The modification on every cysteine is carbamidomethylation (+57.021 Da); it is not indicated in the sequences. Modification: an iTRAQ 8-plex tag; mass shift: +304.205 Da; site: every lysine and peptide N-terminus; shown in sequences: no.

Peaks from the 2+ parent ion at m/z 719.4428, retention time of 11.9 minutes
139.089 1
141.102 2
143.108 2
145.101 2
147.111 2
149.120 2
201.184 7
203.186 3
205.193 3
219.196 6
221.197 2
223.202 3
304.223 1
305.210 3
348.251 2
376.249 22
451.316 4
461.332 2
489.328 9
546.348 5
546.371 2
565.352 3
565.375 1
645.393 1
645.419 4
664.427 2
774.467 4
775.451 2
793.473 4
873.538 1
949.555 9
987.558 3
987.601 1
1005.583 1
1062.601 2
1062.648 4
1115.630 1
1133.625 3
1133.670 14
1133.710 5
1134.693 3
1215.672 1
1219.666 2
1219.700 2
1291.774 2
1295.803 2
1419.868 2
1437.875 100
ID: AIGVEVNK (0.99)
Molecular formula: C50[13C]14H112N16[15N]2O18 | Calculated mass: 1436.8812 Da | Mass error: -7.1 ppm | Bond coverage: 7 of 7 | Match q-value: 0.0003 | Residues the ladder does not order: none
Fragment assignments:
intact tag	305.210
a1	348.251
b1	376.249
y1	451.316
a2	461.332
b2	489.328
b3	546.348
y2	565.352
b4	645.419
y3	664.427
b5	774.467
y4-H2O	775.451
y4	793.473
b6	873.538
y6	949.555
y7	1062.648
p	1437.875

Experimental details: The sample is from Arachis hypogaea. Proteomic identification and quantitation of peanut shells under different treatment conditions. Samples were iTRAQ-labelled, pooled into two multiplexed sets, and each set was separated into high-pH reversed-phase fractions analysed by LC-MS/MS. Recorded for this sample: run type: fraction series; material: shell; extract: high-pH reversed-phase peptide fraction; itraq channels: mixed treatment conditions. Proteins were cut into peptides with trypsin. The mass spectrometer was TripleTOF 5600.